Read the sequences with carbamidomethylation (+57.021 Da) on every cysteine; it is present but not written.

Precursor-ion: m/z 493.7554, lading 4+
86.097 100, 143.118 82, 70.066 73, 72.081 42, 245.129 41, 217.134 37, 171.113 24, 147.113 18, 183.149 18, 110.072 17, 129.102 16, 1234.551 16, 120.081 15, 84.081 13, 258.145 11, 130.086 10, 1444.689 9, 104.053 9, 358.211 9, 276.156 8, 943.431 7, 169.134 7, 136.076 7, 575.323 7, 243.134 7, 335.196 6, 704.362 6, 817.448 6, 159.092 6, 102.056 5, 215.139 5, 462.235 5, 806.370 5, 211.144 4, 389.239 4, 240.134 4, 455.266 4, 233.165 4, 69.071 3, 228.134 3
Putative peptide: AVPFIPISGFHGDNMLEK, fairly confident, 90%
Molecular formula: C91H138N22O25S
Matched intensity: 90%
Cleavages seen: 8 of 17
Precursor neutral mass: 1970.992 Da
Peak assignments: 147.113 (y(1)), 276.156 (y(2)), 389.239 (y(3)), 806.370 (y(7)), 943.431 (y(8)), 1234.551 (y(11)), 1444.689 (y(13)), 171.113 (b(2)), 129.102 (y(1)-H2O), 130.086 (y(1)-NH3), 258.145 (y(2)-H2O), 143.118 (a(2)), 183.149 (internal IP-CO), 211.144 (internal IP), 215.139 (internal LE-CO), 217.134 (internal PF-CO), 243.134 (internal LE), 245.129 (internal PF), 358.211 (internal PFI), 455.266 (internal PFIP), 70.066 (imm P), 72.081 (imm V), 84.081 (imm K-NH3), 86.097 (imm L/I), 102.056 (imm E), 104.053 (imm M), 110.072 (imm H), 120.081 (imm F)

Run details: The sample derives from Nematostella vectensis. Enzyme used for proteolysis: trypsin. Analysis was carried out on Q Exactive. Note that fragments of known charge are reported as if singly charged.